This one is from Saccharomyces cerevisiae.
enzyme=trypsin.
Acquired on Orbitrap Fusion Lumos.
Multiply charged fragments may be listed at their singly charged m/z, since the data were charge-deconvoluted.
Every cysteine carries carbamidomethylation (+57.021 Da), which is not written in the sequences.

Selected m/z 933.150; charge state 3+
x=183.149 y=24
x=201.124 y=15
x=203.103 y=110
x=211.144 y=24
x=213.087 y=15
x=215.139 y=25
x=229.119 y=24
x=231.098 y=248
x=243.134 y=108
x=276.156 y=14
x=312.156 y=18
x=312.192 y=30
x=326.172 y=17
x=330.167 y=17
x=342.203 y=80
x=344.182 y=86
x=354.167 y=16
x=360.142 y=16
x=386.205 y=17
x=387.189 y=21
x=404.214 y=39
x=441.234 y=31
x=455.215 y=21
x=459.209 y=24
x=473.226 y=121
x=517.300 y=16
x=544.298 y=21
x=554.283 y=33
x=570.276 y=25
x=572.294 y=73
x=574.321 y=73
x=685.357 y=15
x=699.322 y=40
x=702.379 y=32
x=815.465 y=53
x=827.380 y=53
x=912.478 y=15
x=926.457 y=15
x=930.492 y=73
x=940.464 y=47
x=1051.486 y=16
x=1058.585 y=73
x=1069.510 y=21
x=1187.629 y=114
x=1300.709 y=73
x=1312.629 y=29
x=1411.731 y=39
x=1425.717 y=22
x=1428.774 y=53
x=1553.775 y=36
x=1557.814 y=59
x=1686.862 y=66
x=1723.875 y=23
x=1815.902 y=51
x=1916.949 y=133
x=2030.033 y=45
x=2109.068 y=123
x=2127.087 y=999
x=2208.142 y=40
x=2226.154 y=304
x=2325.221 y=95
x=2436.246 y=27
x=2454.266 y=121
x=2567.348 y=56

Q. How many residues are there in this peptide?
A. 24 residues in total.

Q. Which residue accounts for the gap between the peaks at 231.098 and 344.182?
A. The gap is 113.084, which matches leucine or isoleucine (L/I), residue mass 113.084.

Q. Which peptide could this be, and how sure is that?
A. TEIEVVPLTEEEQIEKDLQGLQEK - secure

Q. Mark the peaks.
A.
y18 2127.087
y19 2226.154
b2 231.098
y16 1916.949
y18-H2O 2109.068
b4 473.226
y21 2454.266
y10 1187.629
a2 203.103
int. EI 243.134
y20 2325.221
b3 344.182
int. IEV 342.203
y9 1058.585
y11 1300.709
y8 930.492
b5 572.294
y5 574.321
y14 1686.862
y13 1557.814
y22 2567.348
y7 815.465
y12 1428.774
y15 1815.902
y17 2030.033
y19-H2O 2208.142
int. PLTEEE 699.322
y3 404.214
b5-H2O 554.283
y6 702.379
int. PLTE 441.234
int. PLT 312.192
y21-H2O 2436.246
int. PLTEE 570.276
int. LT 215.139
int. EV 229.119
int. PL 211.144
int. PL-CO 183.149
a5 544.298
b4-H2O 455.215
y3-NH3 387.189
b3-H2O 326.172
y3-H2O 386.205
int. TEE 360.142
y4 517.300
y6-NH3 685.357
b2-H2O 213.087
y8-H2O 912.478
int. EV-CO 201.124
y2 276.156

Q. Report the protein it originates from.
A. 27S pre-rRNA (guanosine(2922)-2'-O)-methyltransferase (SPB1, P25582), residues 339 to 362.

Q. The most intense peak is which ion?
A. The peak at m/z 2127.087 belongs to y18, i.e. the last 18 residues (PLTEEEQIEKDLQGLQEK), charge 1+.

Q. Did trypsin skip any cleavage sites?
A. 1 left uncut: after K16.

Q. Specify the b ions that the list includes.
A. b2, b3, b4 and b5.